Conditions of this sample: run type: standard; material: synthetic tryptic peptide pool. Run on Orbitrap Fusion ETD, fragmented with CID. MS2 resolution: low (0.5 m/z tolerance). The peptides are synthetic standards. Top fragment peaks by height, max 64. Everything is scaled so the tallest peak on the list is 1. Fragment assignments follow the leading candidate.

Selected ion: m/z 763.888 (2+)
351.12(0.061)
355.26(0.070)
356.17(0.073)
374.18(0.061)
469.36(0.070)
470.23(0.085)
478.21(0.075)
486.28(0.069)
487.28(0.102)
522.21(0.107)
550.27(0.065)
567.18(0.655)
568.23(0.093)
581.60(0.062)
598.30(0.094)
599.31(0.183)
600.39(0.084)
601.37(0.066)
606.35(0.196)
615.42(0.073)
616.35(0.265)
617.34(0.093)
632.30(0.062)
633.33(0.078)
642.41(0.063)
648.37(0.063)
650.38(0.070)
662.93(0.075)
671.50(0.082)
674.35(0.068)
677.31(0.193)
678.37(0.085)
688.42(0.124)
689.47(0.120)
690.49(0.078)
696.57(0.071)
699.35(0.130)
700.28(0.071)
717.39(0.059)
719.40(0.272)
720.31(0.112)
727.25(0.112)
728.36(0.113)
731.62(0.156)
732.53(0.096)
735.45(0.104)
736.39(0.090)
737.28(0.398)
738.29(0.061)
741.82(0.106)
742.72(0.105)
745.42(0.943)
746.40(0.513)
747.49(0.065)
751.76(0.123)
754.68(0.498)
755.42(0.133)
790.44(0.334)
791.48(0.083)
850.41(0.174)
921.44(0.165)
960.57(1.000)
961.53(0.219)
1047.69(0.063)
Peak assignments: [(567.18, "y5"), (737.28, "y7 +GI"), (850.41, "y8 +L"), (921.44, "y9 +A"), (606.35, "b5"), (677.31, "b6 +A"), (790.44, "b7 +L"), (960.57, "b9 +GI"), (1047.69, "b10 +S"), (550.27, "y5-NH3"), (754.68, "parent-H2O²⁺"), (568.23, "y5 13C"), (678.37, "b6 13C"), (738.29, "y7 13C"), (791.48, "b7 13C"), (961.53, "b9 13C")]
Sequence: HIQQVALGISENM(+15.99)A
Confidence: secure
Competing matches: none
Share of listed intensity explained: 42%
Backbone bonds with an ion: 5 of 13
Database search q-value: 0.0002
Order taken from the database: H1-V5, G8-I9, E11-A14